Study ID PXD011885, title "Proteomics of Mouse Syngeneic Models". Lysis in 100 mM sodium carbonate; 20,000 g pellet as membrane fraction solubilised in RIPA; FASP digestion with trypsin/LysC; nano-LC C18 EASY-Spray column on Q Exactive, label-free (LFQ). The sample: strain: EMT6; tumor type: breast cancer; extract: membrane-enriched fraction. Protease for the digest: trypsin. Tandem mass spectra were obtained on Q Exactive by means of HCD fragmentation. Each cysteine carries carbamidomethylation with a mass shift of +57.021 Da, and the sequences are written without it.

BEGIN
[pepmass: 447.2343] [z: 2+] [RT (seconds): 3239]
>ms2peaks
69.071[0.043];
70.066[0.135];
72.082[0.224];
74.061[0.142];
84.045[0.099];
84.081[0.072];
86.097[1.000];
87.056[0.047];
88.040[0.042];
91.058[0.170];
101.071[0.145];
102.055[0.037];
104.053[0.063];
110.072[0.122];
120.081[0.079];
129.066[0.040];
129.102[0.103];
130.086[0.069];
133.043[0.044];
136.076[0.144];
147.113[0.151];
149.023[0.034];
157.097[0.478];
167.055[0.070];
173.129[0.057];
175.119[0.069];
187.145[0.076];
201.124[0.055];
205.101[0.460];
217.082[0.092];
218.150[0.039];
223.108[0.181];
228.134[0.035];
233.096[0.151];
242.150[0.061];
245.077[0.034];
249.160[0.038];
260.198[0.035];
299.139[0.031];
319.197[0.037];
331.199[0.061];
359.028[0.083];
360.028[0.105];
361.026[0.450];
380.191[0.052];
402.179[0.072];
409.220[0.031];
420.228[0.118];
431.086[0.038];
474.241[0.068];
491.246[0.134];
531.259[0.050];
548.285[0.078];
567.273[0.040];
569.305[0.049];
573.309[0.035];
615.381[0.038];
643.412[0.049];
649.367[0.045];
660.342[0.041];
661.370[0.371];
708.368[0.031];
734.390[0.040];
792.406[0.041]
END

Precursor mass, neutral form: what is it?
The value is 892.454 Da, the product of (m/z − 1.00728) and 2.

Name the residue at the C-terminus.
That is lysine (K).

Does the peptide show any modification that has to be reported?
No.

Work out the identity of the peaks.
147.113 → y1
260.198 → y2
420.228 → y3
548.285 → y4
661.370 → y5
792.406 → y6
233.096 → b2
474.241 → b4
129.102 → y1-H2O
130.086 → y1-NH3
531.259 → y4-NH3
74.061 → a1
205.101 → a2
402.179 → int. LQC
84.045 → Q-NH3 immonium
84.081 → K-NH3 immonium
86.097 → L/I immonium
101.071 → Q immonium
104.053 → M immonium
133.043 → C(cam) immonium

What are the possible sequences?
* TMLQCLK (prob. 99%)

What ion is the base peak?
m/z 86.097, ion L/I immonium, the immonium ion of leucine or isoleucine.

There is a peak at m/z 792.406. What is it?
m/z 792.406 is y6: the last 6 residues (MLQCLK), charge 1+.

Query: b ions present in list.
b2 and b4.

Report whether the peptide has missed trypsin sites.
No site was missed.